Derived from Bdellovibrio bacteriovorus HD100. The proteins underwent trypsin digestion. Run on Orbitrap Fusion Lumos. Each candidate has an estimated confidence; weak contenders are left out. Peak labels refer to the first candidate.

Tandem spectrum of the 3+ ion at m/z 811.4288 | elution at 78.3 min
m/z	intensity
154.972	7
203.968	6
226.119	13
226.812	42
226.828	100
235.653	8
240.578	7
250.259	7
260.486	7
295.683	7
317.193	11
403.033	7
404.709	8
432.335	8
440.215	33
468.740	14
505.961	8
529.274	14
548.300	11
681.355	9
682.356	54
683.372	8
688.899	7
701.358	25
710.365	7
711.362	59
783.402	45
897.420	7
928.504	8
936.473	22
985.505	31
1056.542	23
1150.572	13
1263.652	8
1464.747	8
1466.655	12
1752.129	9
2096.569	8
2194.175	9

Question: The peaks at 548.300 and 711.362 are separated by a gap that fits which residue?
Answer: They sit 163.062 apart, and that matches tyrosine (Y) (residue mass 163.063).

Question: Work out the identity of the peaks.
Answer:
y3 +AAR 317.193
y5 +PD 529.274
y7 +AT 701.358
y10 +GNL 985.505
y11 +A 1056.542
b2 +[TMTpro]-DQ 548.300
b3 +Y 711.362
b5 +PQ 936.473
b7 +VD 1150.572
b8 +L 1263.652
a3 683.372
internal PQVD 440.215

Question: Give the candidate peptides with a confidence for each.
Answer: [TMTpro]-DQYPQVDLIAGNLATPDAAR (confidence 0.99)

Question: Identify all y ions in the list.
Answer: y3, y5, y7, y10 and y11.